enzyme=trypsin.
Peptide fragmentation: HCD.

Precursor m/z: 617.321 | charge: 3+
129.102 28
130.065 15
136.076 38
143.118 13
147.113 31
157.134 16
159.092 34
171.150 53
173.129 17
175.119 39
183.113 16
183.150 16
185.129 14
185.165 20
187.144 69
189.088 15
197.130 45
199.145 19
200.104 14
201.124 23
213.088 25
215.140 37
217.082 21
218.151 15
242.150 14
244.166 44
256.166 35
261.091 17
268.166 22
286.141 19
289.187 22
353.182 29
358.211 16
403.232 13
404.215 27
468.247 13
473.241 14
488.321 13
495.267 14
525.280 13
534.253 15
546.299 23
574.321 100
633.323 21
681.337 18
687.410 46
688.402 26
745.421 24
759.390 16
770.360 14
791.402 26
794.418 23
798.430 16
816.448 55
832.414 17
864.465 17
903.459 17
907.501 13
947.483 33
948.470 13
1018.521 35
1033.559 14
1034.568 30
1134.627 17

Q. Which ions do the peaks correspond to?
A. 147.113 -> y1; 218.151 -> y2; 289.187 -> y3; 404.215 -> y4; 574.321 -> y6; 687.410 -> y7; 816.448 -> y8; 947.483 -> y9; 1018.521 -> y10; 534.253 -> b5; 633.323 -> b6; 832.414 -> b8; 903.459 -> b9; 129.102 -> y1-H2O; 201.124 -> y2-NH3; 798.430 -> y8-H2O; 286.141 -> internal-GVE

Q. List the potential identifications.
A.
1) FGVETVAQAMEIGLDAAK (confidence 99%)

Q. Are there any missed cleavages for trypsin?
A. Zero missed sites.

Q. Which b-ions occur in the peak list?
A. b5, b6, b8 and b9.

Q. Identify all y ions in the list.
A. y1, y2, y3, y4, y6, y7, y8, y9 and y10.

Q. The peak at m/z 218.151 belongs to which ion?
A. mz=218.151; ion=y2; description=the last 2 residues (AK), charge 1+